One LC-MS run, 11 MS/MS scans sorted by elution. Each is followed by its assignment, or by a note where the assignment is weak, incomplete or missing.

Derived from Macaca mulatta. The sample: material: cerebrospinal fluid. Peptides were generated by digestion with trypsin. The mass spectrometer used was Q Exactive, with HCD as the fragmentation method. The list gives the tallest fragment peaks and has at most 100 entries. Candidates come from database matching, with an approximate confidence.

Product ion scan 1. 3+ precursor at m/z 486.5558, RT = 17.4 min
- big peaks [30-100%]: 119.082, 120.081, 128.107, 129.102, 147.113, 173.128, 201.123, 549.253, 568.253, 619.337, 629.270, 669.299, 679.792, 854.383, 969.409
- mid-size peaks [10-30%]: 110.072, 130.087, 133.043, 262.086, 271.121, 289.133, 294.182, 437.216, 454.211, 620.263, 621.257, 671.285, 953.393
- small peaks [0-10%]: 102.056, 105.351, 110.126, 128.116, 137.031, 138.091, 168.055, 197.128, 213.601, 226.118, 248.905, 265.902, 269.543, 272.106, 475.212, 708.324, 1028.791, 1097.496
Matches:
#1 VTC[Carbamidomethyl]KN[Deamidated]GQTNC[Carbamidomethyl]FK - 99%
Modifications: carbamidomethylation on C3, deamidation on N5 and carbamidomethylation on C10
Neutral mass: 1456.646 Da
Order not fixed by the main ion series: G6-Q7
Interpreted peaks: y1-H2O = 129.102, y8 = 969.409, a2 = 173.128, y11^2 = 679.792, y10^2 = 629.270, b2 = 201.123, immonium F = 120.081, y5 = 669.299, y1 = 147.113, y4 = 568.253, y7 = 854.383, y9^2 = 549.253, TC[Carbamidomethyl] internal = 262.086, immonium C(cam) = 133.043, y1-NH3 = 130.087, C[Carbamidomethyl]K internal = 289.133, y2 = 294.182, y11-NH3^2 = 671.285, y3 = 454.211, y10-H2O^2 = 620.263, y9 = 1097.496

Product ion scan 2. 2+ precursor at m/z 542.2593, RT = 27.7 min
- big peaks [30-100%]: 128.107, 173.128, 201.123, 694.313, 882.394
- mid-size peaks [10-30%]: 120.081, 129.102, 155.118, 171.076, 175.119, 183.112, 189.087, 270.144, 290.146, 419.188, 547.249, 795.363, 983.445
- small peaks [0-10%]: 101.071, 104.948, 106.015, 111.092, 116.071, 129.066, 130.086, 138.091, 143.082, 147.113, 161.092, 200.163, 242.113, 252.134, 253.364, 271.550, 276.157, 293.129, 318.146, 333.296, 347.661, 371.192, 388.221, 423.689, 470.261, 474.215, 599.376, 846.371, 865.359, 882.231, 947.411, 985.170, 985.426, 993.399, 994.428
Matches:
#1 VTSTFQEDR with an M+1 precursor - 99%
Modifications: none
Neutral mass: 1082.504 Da (M+1 peak)
Order not fixed by the main ion series: none
Interpreted peaks: y7 = 882.394, a2 = 173.128, b2 = 201.123, y5 = 694.313, y4 = 547.249, y1 = 175.119, y8 = 983.445, y6 = 795.363, b2-H2O = 183.112, immonium F = 120.081, y3 = 419.188, TS-H2O internal = 171.076, TS internal = 189.087, y2 = 290.146, b3-H2O = 270.144, TS-CO internal = 161.092, y5^2 = 347.661, b4-H2O = 371.192, immonium Q = 101.071

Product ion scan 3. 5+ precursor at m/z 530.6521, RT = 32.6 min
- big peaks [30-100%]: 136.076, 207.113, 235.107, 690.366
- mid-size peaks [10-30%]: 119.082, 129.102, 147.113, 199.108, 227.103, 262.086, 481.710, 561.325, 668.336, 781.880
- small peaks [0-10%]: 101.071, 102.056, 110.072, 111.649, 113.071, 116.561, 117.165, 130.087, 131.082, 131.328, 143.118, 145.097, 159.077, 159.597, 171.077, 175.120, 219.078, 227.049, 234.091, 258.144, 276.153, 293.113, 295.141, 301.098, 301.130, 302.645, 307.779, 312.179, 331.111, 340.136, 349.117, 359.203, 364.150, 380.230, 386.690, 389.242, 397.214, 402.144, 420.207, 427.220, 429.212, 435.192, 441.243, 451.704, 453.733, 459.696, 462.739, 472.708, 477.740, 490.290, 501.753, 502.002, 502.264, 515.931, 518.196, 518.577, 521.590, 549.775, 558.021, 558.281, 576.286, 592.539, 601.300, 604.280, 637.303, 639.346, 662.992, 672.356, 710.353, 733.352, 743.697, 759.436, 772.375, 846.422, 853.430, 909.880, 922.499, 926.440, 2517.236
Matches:
#1 TC[Carbamidomethyl]SAPEPSQKPPGKPC[Carbamidomethyl]PGPAYEHR with an M+1 precursor - 90%
Modifications: carbamidomethylation on C2 and carbamidomethylation on C16
Neutral mass: 2648.224 Da (M+1 peak)
Order not fixed by the main ion series: T1-C2, P5-E6, P7-K14, P17-G18, P19-A20, Y21-E22
Interpreted peaks: immonium Y = 136.076, b15^2 = 781.880, b2 = 262.086, y18^3 = 668.336, y20^3 = 743.697, immonium H = 110.072, y2 = 312.179, immonium E = 102.056, a2 = 234.091, b14^2 = 733.352, y1 = 175.120, y8 = 926.440, b15^3 = 521.590, y4 = 604.280, y4^2 = 302.645, immonium Q = 101.071, b4-H2O = 402.144, b3 = 349.117, b3-H2O = 331.111, y6 = 772.375, y6^2 = 386.690

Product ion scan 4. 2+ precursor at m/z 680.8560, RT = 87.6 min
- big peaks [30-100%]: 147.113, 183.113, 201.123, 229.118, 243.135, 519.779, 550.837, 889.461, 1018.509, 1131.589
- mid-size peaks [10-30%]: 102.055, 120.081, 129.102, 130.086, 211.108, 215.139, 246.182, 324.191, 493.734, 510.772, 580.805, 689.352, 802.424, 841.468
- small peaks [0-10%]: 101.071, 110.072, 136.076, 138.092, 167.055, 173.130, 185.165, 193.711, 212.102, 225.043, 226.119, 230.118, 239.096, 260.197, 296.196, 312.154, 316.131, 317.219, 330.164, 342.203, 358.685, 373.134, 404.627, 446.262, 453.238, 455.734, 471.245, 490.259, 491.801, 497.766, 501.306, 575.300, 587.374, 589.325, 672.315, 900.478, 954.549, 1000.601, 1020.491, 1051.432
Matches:
#1 EVLESLNEEAVK with an M+1 precursor - 99%
Modifications: none
Neutral mass: 1359.697 Da (M+1 peak)
Order not fixed by the main ion series: E1-V2
Interpreted peaks: a2 = 201.123, y8 = 889.461, b2 = 229.118, y1 = 147.113, y9 = 1018.509, LE internal = 243.135, y10 = 1131.589, y6 = 689.352, y1-H2O = 129.102, y1-NH3 = 130.086, LE-CO internal = 215.139, a1 = 102.055, b3-H2O = 324.191, y7 = 802.424, b2-H2O = 211.108, y2 = 246.182, y5 = 575.300, y4 = 446.262, b3 = 342.203, y3 = 317.219, LES-H2O internal = 312.154, y6-NH3 = 672.315, LES internal = 330.164, b4-H2O = 453.238, b4 = 471.245, NEE internal = 373.134

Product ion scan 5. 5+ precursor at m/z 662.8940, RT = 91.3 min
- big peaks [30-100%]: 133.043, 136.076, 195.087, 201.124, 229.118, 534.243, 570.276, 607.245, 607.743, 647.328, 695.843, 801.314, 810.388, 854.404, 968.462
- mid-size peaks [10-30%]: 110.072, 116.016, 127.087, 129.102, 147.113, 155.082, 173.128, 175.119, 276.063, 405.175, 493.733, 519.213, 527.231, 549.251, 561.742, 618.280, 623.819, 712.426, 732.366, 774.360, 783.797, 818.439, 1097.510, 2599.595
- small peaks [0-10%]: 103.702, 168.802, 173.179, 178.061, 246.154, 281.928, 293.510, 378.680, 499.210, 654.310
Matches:
#1 GHGDC[Carbamidomethyl]LREQC[Carbamidomethyl]IC[Carbamidomethyl]DPGYSGPNC[Carbamidomethyl]YLTHTLK with an M+2 precursor - 90%
Modifications: carbamidomethylation on C5, carbamidomethylation on C10, carbamidomethylation on C12 and carbamidomethylation on C21
Neutral mass: 3309.434 Da (M+2 peak)
Order not fixed by the main ion series: G1-H2, G3-Q9, I11-D13, P14-Y16, S17-G18, P19-Y22, L23-L27
Interpreted peaks: immonium Y = 136.076, b10^2 M+1 = 607.743, b10^2 = 607.245, immonium C(cam) = 133.043, y15^2 = 854.404, b2 = 195.087, b13^2 = 801.314, y12^2 = 695.843, y1 = 147.113, b9^2 = 527.231, immonium H = 110.072, y10^2 = 623.819, y1-H2O = 129.102, y6 = 712.426, PGYS internal = 405.175

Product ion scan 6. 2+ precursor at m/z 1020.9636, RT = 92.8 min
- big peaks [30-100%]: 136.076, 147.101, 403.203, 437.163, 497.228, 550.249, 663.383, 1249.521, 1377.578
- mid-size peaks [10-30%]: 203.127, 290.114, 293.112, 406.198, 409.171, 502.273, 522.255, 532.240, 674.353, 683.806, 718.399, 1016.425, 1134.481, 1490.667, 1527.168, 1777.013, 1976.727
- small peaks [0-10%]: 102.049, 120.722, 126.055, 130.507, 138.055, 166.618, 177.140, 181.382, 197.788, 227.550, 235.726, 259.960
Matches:
#1 GSYEIIQDTDEDTAVNNR with an M+1 precursor - 90%
Modifications: none
Neutral mass: 2039.913 Da (M+1 peak)
Order not fixed by the main ion series: G1-E4, T9-D12, T13-A14, N16-R18
Interpreted peaks: b4 = 437.163, b5 = 550.249, y3 = 403.203, immonium Y = 136.076, y12 = 1377.578, y11 = 1249.521, YE internal = 293.112, b5-H2O = 532.240, YEI internal = 406.198, y6 = 674.353, b3-H2O = 290.114, y10 = 1134.481, y4 = 502.273, y13 = 1490.667, a5 = 522.255, a4 = 409.171, y9-NH3 = 1016.425

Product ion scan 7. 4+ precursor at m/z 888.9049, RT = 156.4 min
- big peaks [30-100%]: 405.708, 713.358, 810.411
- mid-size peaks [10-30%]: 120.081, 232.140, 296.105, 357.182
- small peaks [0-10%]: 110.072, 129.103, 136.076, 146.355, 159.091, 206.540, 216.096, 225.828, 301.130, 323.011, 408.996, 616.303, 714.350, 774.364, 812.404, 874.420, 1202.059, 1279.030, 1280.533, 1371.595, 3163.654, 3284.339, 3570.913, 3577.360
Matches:
#1 C[Carbamidomethyl]YEDGIFFYHLGC[Carbamidomethyl]HQWVSGAELAPPGTPEGR with an M+2 precursor - 60%
#2 another sequence or form - 40%
Neutral mass: 3551.590 Da (M+2 peak)
Interpreted peaks: y8^2 = 405.708, y8 = 810.411, y7 = 713.358, immonium F = 120.081, y7^2 = 357.182, y2 = 232.140, a2 = 296.105, immonium W = 159.091, b21^2 = 1279.030, y6 = 616.303, immonium Y = 136.076, YH internal = 301.130, immonium H = 110.072, y16^2 = 812.404, SGA internal = 216.096

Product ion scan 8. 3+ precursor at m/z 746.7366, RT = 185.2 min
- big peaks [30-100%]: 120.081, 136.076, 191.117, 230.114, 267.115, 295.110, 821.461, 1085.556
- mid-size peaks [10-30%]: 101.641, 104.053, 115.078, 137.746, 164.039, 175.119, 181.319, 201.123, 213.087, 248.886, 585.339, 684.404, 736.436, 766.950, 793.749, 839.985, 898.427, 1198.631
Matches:
#1 ISEGDGFGSLAALVVHVEPALR with an M+1 precursor - 90%
Modifications: none
Neutral mass: 2237.188 Da (M+1 peak)
Order not fixed by the main ion series: I1-S2, E3-G6, F7-V15, E18-L21
Interpreted peaks: immonium F = 120.081, y7 = 821.461, y16^2 = 839.985, y1 = 175.119, y6 = 684.404, b2 = 201.123, y5 = 585.339

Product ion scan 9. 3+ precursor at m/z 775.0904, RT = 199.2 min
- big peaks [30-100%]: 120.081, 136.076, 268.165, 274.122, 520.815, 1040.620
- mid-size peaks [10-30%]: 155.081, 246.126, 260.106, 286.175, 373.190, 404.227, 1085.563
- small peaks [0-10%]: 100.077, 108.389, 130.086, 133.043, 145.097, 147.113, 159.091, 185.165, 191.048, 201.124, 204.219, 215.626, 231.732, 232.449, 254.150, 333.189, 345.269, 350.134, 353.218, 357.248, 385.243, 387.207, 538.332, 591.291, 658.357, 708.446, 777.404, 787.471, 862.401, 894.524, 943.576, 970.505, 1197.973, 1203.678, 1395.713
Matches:
#1 ATLVC[Carbamidomethyl]LISDFYPGVVK[Carbamidomethyl]VAWK - 70%
#2 another sequence or form - 30%
Neutral mass: 2322.249 Da
Interpreted peaks: y9 = 1040.620, b3-H2O = 268.165, y9^2 = 520.815, immonium Y = 136.076, immonium F = 120.081, C[Carbamidomethyl]L internal = 274.122, b3 = 286.175, C[Carbamidomethyl]L-CO internal = 246.126, VC[Carbamidomethyl] internal = 260.106, y3 = 404.227, LVC[Carbamidomethyl] internal = 373.190, b2-H2O = 155.081, SDF internal = 350.134, a4 = 357.248, y6 = 787.471, y3-NH3 = 387.207, a2 = 145.097, PGVV internal = 353.218, immonium W = 159.091, y8 = 943.576, y10 = 1203.678, y1 = 147.113, PGVVK[Carbamidomethyl] internal = 538.332, PGV internal = 254.150, IS internal = 201.124, b6 = 658.357, y1-NH3 = 130.086, y2 = 333.189, b4 = 385.243, immonium C(cam) = 133.043

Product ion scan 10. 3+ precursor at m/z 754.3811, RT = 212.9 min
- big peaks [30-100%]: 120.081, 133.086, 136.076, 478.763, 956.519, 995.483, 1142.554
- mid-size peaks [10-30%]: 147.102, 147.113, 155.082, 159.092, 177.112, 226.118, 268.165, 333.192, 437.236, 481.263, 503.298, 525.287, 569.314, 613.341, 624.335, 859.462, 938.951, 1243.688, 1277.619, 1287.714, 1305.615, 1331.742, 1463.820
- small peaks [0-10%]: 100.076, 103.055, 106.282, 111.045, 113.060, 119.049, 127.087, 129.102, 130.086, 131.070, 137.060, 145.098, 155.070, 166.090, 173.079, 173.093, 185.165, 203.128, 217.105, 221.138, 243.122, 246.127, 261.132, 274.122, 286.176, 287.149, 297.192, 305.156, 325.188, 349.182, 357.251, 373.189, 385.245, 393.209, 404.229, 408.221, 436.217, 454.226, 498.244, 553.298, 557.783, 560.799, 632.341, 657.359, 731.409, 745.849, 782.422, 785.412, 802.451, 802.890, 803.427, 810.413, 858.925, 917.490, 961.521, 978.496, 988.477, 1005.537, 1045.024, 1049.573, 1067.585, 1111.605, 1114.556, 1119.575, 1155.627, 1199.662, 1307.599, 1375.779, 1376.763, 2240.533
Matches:
#1 ATLVC[Carbamidomethyl]LISDFYPGAVEVAWK + a sodium ion in place of a proton (+21.982 Da) (site open) - 90%
Neutral mass: 2260.121 Da
Interpreted peaks: immonium Y = 136.076, y9^2 = 478.763, y9 = 956.519, immonium F = 120.081, b9 = 995.483, b10 = 1142.554, y8 = 859.462, b11 = 1305.615, b3-H2O = 268.165, a11 = 1277.619, b2-H2O = 155.082, y2 = 333.192, y1 = 147.113, immonium W = 159.092, y4 = 503.298, PGA internal = 226.118, y16^2 = 938.951, y7-NH3^2 = 393.209, y3 = 404.229, y5 = 632.341, PGAVEV internal = 553.298, y6 = 731.409, b2 = 173.093, y7 = 802.451, y1-NH3 = 130.086, y1-H2O = 129.102, a2 = 145.098, b3 = 286.176, PGAV internal = 325.188, a10 = 1114.556, C[Carbamidomethyl]L internal = 274.122, a4 = 357.251, y17^2 = 988.477, LVC[Carbamidomethyl] internal = 373.189, b4 = 385.245, y13^2 = 745.849, y7-NH3 = 785.412, C[Carbamidomethyl]L-CO internal = 246.127, y10 = 1119.575, y18^2 = 1045.024

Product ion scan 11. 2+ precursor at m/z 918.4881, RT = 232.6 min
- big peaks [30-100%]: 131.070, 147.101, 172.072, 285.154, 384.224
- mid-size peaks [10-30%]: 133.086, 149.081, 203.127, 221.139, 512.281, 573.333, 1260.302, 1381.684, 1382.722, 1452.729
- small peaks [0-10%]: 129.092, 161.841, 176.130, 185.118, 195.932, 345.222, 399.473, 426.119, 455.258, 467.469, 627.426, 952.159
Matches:
#1 [Carbamyl]-QIVAGVNYFLDVELGR - 40%
#2 another sequence or form - 60%
Neutral mass: 1834.962 Da
Interpreted peaks: b2 = 285.154, b1 = 172.072, b3 = 384.224, y12 = 1381.684, b5 = 512.281, y13 = 1452.729, y5 = 573.333, y3 = 345.222, b4 = 455.258